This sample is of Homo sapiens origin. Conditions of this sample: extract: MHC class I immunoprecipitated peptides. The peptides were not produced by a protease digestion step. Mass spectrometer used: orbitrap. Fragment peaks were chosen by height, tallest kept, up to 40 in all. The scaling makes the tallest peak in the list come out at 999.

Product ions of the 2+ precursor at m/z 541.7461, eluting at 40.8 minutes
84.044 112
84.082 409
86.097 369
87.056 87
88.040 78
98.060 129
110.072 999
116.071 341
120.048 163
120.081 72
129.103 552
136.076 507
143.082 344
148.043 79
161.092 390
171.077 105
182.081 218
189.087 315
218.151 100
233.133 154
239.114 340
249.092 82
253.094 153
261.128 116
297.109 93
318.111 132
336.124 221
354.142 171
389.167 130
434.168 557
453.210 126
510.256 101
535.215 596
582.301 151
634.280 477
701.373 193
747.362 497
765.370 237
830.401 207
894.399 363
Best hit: STM(ox)LVTHDY
P(correct): 99%
Calculated monoisotopic mass: 1081.4750 Da; Error: +2.4 ppm; Share of listed intensity explained: 69%; Bonds covered: 7 of 8; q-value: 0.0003; Protein: Triple functional domain protein (TRIO, O75962); Location: 2554-2562; Organism: Homo sapiens; Measured neutral mass: 1081.478 Da
Annotation: y1 +Y = 182.081, y2 +D = 297.109, y3 +H = 434.168, y4 +T = 535.215, y5 +V = 634.280, y6 +L = 747.362, y7 +M(ox) = 894.399, b2 +ST = 189.087, b3 +M(ox) = 336.124, y7-64 = 830.401, b2-18 = 171.077, b3-18 = 318.111, a2 = 161.092, int(M(ox)L-28) = 233.133, int(TH) = 239.114, int(TM(ox)) = 249.092, int(HD) = 253.094, int(M(ox)L) = 261.128, int(THD) = 354.142, int(VTHD) = 453.210, Imm-L/I = 86.097, Imm-D = 88.040, Imm-H = 110.072, Imm-Y = 136.076